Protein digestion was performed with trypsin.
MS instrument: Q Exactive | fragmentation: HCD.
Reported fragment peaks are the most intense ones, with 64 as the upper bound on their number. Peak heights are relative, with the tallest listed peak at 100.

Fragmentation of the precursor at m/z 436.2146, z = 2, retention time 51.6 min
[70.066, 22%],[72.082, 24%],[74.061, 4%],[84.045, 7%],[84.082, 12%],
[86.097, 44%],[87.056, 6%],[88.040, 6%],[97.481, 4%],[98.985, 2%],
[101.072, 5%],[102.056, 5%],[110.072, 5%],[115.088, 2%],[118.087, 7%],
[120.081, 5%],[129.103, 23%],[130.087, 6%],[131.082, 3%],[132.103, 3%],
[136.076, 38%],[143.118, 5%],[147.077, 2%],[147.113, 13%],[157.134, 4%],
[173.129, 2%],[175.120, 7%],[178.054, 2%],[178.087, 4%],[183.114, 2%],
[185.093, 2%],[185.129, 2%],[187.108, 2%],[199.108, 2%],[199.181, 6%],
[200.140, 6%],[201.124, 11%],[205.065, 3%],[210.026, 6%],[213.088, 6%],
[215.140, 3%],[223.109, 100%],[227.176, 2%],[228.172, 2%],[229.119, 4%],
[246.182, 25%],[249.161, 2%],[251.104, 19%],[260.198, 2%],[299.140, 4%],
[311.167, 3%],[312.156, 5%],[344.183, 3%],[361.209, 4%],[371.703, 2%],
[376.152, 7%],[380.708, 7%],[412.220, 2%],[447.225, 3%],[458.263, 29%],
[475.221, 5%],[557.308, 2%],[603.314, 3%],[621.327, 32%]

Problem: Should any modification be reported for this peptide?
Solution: No.

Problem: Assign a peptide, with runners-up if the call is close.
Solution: SYYPDVK
Conf.: 0.99
Lower-ranked matches: none in contention

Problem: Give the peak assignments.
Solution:
147.113: y1
246.182: y2
361.209: y3
458.263: y4
621.327: y5
311.167: y5(2+)
251.104: b2
129.103: y1-H2O
130.087: y1-NH3
228.172: y2-H2O
344.183: y3-NH3
603.314: y5-H2O
223.109: a2
185.093: PD-CO internal
213.088: PD internal
312.156: PDV internal
376.152: YPD internal
475.221: YPDV internal
70.066: Imm-P
72.082: Imm-V
84.082: Imm-K-NH3
88.040: Imm-D
136.076: Imm-Y